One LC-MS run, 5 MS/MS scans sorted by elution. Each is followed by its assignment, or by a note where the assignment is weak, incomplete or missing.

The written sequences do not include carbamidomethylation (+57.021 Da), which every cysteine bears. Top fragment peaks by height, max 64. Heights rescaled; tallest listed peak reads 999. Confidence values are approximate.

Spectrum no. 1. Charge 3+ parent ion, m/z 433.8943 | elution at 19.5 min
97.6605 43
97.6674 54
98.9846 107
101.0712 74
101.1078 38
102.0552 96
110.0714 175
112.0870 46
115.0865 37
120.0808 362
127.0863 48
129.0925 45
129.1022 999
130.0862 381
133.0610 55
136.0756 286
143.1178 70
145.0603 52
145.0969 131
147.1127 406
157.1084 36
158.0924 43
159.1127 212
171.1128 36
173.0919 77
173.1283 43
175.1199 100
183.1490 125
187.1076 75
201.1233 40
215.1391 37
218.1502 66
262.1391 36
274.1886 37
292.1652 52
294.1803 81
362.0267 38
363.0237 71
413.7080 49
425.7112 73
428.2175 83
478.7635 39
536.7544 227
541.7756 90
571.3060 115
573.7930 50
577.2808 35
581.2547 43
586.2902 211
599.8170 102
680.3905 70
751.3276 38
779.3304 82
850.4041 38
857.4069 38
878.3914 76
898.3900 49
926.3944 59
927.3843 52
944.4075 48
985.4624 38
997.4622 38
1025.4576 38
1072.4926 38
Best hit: KVSQN[+0.9840]REYFK
Match probability: 0.55
Other possibilities: KVSQ[+0.9840]NREYFK (prob. 0.10); none of these (prob. 0.35)
Localization is not certain.
Identified fragments (best match):
97.6605 43 unassigned
97.6674 54 unassigned
98.9846 107 unassigned
101.0712 74 imm. Q
101.1078 38 a1
102.0552 96 imm. E
110.0714 175 unassigned
112.0870 46 imm. R-NH3
115.0865 37 unassigned
120.0808 362 imm. F
127.0863 48 unassigned
129.0925 45 unassigned
129.1022 999 y1-H2O
130.0862 381 y1-NH3
133.0610 55 unassigned
136.0756 286 imm. Y
143.1178 70 unassigned
145.0603 52 unassigned
145.0969 131 unassigned
147.1127 406 y1
157.1084 36 unassigned
158.0924 43 unassigned
159.1127 212 unassigned
171.1128 36 unassigned
173.0919 77 unassigned
173.1283 43 unassigned
175.1199 100 unassigned
183.1490 125 unassigned
187.1076 75 unassigned
201.1233 40 unassigned
215.1391 37 unassigned
218.1502 66 unassigned
262.1391 36 unassigned
274.1886 37 unassigned
292.1652 52 unassigned
294.1803 81 y2
362.0267 38 unassigned
363.0237 71 unassigned
413.7080 49 b7-NH3++
425.7112 73 unassigned
428.2175 83 p-NH3+++
478.7635 39 unassigned
536.7544 227 y8++
541.7756 90 unassigned
571.3060 115 unassigned
573.7930 50 unassigned
577.2808 35 b9++
581.2547 43 unassigned
586.2902 211 y4
599.8170 102 unassigned
680.3905 70 unassigned
751.3276 38 unassigned
779.3304 82 unassigned
850.4041 38 unassigned
857.4069 38 y6
878.3914 76 unassigned
898.3900 49 unassigned
926.3944 59 unassigned
927.3843 52 unassigned
944.4075 48 unassigned
985.4624 38 y7
997.4622 38 unassigned
1025.4576 38 unassigned
1072.4926 38 y8

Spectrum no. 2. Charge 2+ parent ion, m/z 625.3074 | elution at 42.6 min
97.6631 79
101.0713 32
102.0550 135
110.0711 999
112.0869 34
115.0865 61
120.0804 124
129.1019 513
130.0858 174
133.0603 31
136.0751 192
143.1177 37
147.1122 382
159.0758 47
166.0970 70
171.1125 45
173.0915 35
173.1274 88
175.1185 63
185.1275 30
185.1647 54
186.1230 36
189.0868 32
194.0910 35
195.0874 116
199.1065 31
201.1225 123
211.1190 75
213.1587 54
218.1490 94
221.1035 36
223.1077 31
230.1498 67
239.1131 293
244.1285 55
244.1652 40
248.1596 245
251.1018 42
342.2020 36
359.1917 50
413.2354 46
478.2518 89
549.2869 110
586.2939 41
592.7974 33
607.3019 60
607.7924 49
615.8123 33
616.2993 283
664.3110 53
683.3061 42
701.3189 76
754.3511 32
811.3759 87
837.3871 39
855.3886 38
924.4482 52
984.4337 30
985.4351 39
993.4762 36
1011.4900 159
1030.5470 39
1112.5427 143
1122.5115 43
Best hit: HTSIFDATETK
Match probability: 0.99
Other possibilities: n/a
Modified residues: none
Identified fragments:
97.6631 79 unassigned
101.0713 32 unassigned
102.0550 135 imm. E
110.0711 999 imm. H
112.0869 34 unassigned
115.0865 61 unassigned
120.0804 124 imm. F
129.1019 513 y1-H2O
130.0858 174 y1-NH3
133.0603 31 unassigned
136.0751 192 unassigned
143.1177 37 unassigned
147.1122 382 y1
159.0758 47 unassigned
166.0970 70 unassigned
171.1125 45 unassigned
173.0915 35 internal AT
173.1274 88 internal SI-CO
175.1185 63 unassigned
185.1275 30 unassigned
185.1647 54 unassigned
186.1230 36 unassigned
189.0868 32 internal TS
194.0910 35 unassigned
195.0874 116 unassigned
199.1065 31 unassigned
201.1225 123 internal SI
211.1190 75 a2
213.1587 54 unassigned
218.1490 94 unassigned
221.1035 36 b2-H2O
223.1077 31 unassigned
230.1498 67 y2-H2O
239.1131 293 b2
244.1285 55 unassigned
244.1652 40 unassigned
248.1596 245 y2
251.1018 42 unassigned
342.2020 36 unassigned
359.1917 50 y3-H2O
413.2354 46 unassigned
478.2518 89 y4
549.2869 110 y5
586.2939 41 b5
592.7974 33 unassigned
607.3019 60 unassigned
607.7924 49 unassigned
615.8123 33 unassigned
616.2993 283 p-H2O++
664.3110 53 y6
683.3061 42 b6-H2O
701.3189 76 b6
754.3511 32 b7-H2O
811.3759 87 y7
837.3871 39 unassigned
855.3886 38 b8-H2O
924.4482 52 unassigned
984.4337 30 b9-H2O
985.4351 39 unassigned
993.4762 36 y9-H2O
1011.4900 159 y9
1030.5470 39 unassigned
1112.5427 143 y10
1122.5115 43 unassigned

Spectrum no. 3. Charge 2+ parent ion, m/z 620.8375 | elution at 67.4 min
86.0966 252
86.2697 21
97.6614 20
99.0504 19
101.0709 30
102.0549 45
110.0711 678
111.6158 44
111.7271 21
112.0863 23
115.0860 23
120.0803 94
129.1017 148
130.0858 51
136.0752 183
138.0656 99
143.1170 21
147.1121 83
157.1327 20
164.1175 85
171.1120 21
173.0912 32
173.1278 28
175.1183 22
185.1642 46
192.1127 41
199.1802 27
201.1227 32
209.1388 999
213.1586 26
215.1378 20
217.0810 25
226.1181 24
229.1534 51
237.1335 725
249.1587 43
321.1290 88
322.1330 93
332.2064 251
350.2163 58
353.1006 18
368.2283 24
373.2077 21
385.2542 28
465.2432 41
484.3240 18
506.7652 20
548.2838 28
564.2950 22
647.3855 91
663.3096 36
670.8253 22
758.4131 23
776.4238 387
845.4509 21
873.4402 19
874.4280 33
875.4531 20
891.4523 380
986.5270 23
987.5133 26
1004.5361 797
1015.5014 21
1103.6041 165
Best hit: HVLDEYVRPL
Match probability: 0.99
Other possibilities: n/a
Modified residues: none
Identified fragments:
86.0966 252 imm. L/I
86.2697 21 unassigned
97.6614 20 unassigned
99.0504 19 unassigned
101.0709 30 unassigned
102.0549 45 imm. E
110.0711 678 imm. H
111.6158 44 unassigned
111.7271 21 unassigned
112.0863 23 imm. R-NH3
115.0860 23 unassigned
120.0803 94 unassigned
129.1017 148 unassigned
130.0858 51 unassigned
136.0752 183 imm. Y
138.0656 99 unassigned
143.1170 21 unassigned
147.1121 83 unassigned
157.1327 20 unassigned
164.1175 85 unassigned
171.1120 21 unassigned
173.0912 32 unassigned
173.1278 28 unassigned
175.1183 22 unassigned
185.1642 46 internal VL-CO
192.1127 41 unassigned
199.1802 27 unassigned
201.1227 32 unassigned
209.1388 999 a2
213.1586 26 internal VL
215.1378 20 unassigned
217.0810 25 unassigned
226.1181 24 unassigned
229.1534 51 y2
237.1335 725 b2
249.1587 43 unassigned
321.1290 88 unassigned
322.1330 93 unassigned
332.2064 251 b3-H2O
350.2163 58 b3
353.1006 18 unassigned
368.2283 24 y3-NH3
373.2077 21 unassigned
385.2542 28 y3
465.2432 41 b4
484.3240 18 y4
506.7652 20 b8++
548.2838 28 internal EYVR
564.2950 22 unassigned
647.3855 91 y5
663.3096 36 unassigned
670.8253 22 unassigned
758.4131 23 y6-H2O
776.4238 387 y6
845.4509 21 unassigned
873.4402 19 y7-H2O
874.4280 33 y7-NH3
875.4531 20 unassigned
891.4523 380 y7
986.5270 23 y8-H2O
987.5133 26 y8-NH3
1004.5361 797 y8
1015.5014 21 unassigned
1103.6041 165 y9

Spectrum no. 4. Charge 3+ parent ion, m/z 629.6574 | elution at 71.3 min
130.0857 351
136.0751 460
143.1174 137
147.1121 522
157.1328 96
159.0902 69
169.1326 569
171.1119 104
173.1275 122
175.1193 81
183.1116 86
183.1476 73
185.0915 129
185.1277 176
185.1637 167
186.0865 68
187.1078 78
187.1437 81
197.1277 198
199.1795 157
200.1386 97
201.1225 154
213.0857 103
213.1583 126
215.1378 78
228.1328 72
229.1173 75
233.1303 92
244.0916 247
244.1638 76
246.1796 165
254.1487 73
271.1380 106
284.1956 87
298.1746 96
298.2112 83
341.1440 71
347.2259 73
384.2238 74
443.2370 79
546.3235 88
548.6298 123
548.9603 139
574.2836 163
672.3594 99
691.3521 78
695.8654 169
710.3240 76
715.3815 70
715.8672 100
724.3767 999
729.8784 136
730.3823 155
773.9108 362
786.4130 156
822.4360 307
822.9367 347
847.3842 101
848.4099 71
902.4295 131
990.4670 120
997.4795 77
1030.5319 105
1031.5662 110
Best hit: AGDPVGPIRFESN[+0.9840]QATVK
Match probability: 0.80
Other possibilities: AGDPVGPIRFESNQ[+0.9840]ATVK (prob. 0.05); none of these (prob. 0.15)
Localization is not certain.
Identified fragments (best match):
130.0857 351 y1-NH3
136.0751 460 unassigned
143.1174 137 unassigned
147.1121 522 y1
157.1328 96 unassigned
159.0902 69 unassigned
169.1326 569 unassigned
171.1119 104 unassigned
173.1275 122 unassigned
175.1193 81 unassigned
183.1116 86 unassigned
183.1476 73 unassigned
185.0915 129 unassigned
185.1277 176 unassigned
185.1637 167 unassigned
186.0865 68 unassigned
187.1078 78 unassigned
187.1437 81 unassigned
197.1277 198 unassigned
199.1795 157 unassigned
200.1386 97 unassigned
201.1225 154 y4-NH3++
213.0857 103 unassigned
213.1583 126 unassigned
215.1378 78 unassigned
228.1328 72 unassigned
229.1173 75 unassigned
233.1303 92 unassigned
244.0916 247 b3
244.1638 76 unassigned
246.1796 165 y2
254.1487 73 internal PVG
271.1380 106 unassigned
284.1956 87 unassigned
298.1746 96 unassigned
298.2112 83 unassigned
341.1440 71 b4
347.2259 73 y3
384.2238 74 unassigned
443.2370 79 unassigned
546.3235 88 y5
548.6298 123 y15+++
548.9603 139 y15+++ isotope
574.2836 163 unassigned
672.3594 99 unassigned
691.3521 78 unassigned
695.8654 169 y12++
710.3240 76 unassigned
715.3815 70 unassigned
715.8672 100 y13-NH3++
724.3767 999 y13++
729.8784 136 unassigned
730.3823 155 internal PIRFES
773.9108 362 y14++
786.4130 156 unassigned
822.4360 307 y15++
822.9367 347 y15++ isotope
847.3842 101 unassigned
848.4099 71 unassigned
902.4295 131 unassigned
990.4670 120 unassigned
997.4795 77 unassigned
1030.5319 105 unassigned
1031.5662 110 unassigned

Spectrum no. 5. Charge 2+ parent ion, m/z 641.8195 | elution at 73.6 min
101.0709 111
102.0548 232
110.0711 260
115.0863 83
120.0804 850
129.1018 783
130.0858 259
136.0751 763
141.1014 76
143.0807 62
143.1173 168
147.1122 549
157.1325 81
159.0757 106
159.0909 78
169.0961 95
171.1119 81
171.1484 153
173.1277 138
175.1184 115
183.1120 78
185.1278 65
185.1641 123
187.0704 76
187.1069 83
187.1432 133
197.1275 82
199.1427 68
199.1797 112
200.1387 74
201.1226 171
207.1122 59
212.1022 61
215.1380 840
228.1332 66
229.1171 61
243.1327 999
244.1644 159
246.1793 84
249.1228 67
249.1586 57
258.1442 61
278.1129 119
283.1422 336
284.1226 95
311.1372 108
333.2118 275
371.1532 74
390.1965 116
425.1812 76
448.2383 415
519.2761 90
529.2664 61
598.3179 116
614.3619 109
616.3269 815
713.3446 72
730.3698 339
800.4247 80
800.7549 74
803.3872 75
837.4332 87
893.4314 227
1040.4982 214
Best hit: LEFYNPAN[+0.9840]SVK
Match probability: 0.99
Other possibilities: n/a
Modified residues: deamidation on N8
Identified fragments:
101.0709 111 unassigned
102.0548 232 imm. E
110.0711 260 unassigned
115.0863 83 unassigned
120.0804 850 imm. F
129.1018 783 y1-H2O
130.0858 259 y1-NH3
136.0751 763 imm. Y
141.1014 76 internal PA-CO
143.0807 62 unassigned
143.1173 168 unassigned
147.1122 549 y1
157.1325 81 unassigned
159.0757 106 internal AN[+0.9840]-CO
159.0909 78 unassigned
169.0961 95 internal PA
171.1119 81 unassigned
171.1484 153 unassigned
173.1277 138 unassigned
175.1184 115 unassigned
183.1120 78 unassigned
185.1278 65 unassigned
185.1641 123 unassigned
187.0704 76 internal AN[+0.9840]
187.1069 83 internal SV
187.1432 133 unassigned
197.1275 82 unassigned
199.1427 68 unassigned
199.1797 112 unassigned
200.1387 74 unassigned
201.1226 171 unassigned
207.1122 59 unassigned
212.1022 61 internal NP
215.1380 840 a2
228.1332 66 unassigned
229.1171 61 unassigned
243.1327 999 b2
244.1644 159 unassigned
246.1793 84 y2
249.1228 67 unassigned
249.1586 57 unassigned
258.1442 61 unassigned
278.1129 119 internal YN
283.1422 336 internal FY-CO
284.1226 95 internal PAN[+0.9840]
311.1372 108 internal FY
333.2118 275 y3
371.1532 74 internal PAN[+0.9840]S
390.1965 116 b3
425.1812 76 internal FYN
448.2383 415 y4
519.2761 90 y5
529.2664 61 unassigned
598.3179 116 y6-H2O
614.3619 109 unassigned
616.3269 815 y6
713.3446 72 y7-NH3
730.3698 339 y7
800.4247 80 unassigned
800.7549 74 unassigned
803.3872 75 unassigned
837.4332 87 unassigned
893.4314 227 y8
1040.4982 214 y9

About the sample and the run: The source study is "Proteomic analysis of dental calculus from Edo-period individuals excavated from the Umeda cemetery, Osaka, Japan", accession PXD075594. The sample: organism: Homo sapiens; material: dental calculus (archaeological). Proteolysis: trypsin. Mass spectrometer: Q Exactive Plus. Fragmentation method: HCD.